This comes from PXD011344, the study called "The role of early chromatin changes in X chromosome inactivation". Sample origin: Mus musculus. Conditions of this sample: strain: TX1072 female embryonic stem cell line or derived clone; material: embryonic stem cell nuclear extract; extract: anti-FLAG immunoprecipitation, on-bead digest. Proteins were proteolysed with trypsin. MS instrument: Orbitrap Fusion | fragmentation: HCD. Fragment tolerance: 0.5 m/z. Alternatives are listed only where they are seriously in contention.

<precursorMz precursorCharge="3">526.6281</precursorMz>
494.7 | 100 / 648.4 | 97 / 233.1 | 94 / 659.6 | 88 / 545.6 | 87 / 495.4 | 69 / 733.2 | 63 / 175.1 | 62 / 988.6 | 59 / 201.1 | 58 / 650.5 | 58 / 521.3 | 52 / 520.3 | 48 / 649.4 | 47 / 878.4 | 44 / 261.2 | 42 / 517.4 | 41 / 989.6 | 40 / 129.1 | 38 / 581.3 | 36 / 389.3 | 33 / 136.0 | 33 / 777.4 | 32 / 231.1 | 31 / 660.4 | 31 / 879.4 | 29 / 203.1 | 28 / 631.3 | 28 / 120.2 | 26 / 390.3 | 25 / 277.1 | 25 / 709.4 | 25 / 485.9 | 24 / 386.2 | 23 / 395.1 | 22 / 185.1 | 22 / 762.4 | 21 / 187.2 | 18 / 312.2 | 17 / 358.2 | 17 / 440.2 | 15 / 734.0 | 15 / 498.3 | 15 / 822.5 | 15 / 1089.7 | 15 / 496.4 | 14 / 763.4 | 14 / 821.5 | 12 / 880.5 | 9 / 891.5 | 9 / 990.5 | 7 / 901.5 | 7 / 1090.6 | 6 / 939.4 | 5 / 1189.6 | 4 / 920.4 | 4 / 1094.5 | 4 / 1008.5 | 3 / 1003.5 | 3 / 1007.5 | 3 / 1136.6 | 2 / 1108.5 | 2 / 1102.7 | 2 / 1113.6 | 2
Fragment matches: 175.1 = y1, 521.3 = y4, 762.4 = y6, 891.5 = y7, 988.6 = y8, 494.7 = y8++, 1089.7 = y9, 545.6 = y9++, 659.6 = y11++, 440.2 = y11+++, 733.2 = y12++, 261.2 = b2, 485.9 = y8-H2O++, 233.1 = a2, 120.2 = Imm-F, 989.6 = y8 isotope, 1090.6 = y9 isotope
Assignment: LFEVTPEKIQFAR
P(correct): 98%
Close rivals: none in contention
Theoretical neutral mass: 1576.8613 Da; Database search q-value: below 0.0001; Protein: U3 small nucleolar RNA-associated protein 4 homolog (Utp4, Q8R2N2); Position in protein: 127-139; Species: Mus musculus; Precursor neutral mass: 1576.862 Da